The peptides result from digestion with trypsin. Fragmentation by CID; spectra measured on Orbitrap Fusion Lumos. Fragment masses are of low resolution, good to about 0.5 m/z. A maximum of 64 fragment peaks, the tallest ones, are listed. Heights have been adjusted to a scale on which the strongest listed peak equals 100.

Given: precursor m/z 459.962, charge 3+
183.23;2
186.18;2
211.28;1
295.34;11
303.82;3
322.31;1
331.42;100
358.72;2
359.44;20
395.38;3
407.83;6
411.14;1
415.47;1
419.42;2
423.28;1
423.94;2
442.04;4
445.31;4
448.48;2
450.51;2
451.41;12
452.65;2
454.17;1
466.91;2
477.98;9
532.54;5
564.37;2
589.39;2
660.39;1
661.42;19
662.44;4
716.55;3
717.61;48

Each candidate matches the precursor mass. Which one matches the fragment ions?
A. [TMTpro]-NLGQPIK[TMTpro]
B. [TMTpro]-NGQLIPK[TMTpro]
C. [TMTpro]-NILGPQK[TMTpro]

A fits best.

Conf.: 99%
Peak identities: 331.42 y3^2, 717.61 b4, 359.44 b4^2, 661.42 y3, 451.41 y1, 295.34 b3^2, 407.83 b5^2, 532.54 b2, 662.44 y3 M+1, 395.38 y4^2, 589.39 b3, 419.42 b1